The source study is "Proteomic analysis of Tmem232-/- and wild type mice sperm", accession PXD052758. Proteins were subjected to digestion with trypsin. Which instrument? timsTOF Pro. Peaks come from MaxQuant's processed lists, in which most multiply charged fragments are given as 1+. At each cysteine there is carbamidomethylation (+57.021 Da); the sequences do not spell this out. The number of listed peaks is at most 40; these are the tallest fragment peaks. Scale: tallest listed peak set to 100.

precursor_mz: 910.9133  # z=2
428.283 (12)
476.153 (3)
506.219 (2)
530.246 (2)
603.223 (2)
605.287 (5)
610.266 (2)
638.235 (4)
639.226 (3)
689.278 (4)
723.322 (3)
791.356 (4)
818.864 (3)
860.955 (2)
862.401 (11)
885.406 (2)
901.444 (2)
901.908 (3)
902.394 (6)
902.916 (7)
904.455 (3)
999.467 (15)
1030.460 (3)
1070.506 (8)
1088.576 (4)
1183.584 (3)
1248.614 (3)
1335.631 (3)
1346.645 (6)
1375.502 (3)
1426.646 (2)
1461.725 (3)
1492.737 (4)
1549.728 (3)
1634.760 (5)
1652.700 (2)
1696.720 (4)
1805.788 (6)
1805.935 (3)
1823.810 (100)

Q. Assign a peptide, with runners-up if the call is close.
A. GESSNYLAHAWVSEDR
Estimated probability: 99%
Close rivals: -

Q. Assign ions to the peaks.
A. 999.467 [y8] | 862.401 [y7] | 1070.506 [y9] | 1346.645 [y11] | 902.394 [p-NH3^2] | 605.287 [y5] | 1634.760 [y14] | 791.356 [y6] | 638.235 [b6] | 1183.584 [y10] | 1030.460 [b10] | 901.908 [p-H2O^2] | 506.219 [y4]

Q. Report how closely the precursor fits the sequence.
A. The mass error is -0.3 ppm, as the calculated m/z is 910.9135.

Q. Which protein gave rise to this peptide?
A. Cilia- and flagella-associated protein 57 (Cfap57, Q9D180), residues 195 to 210.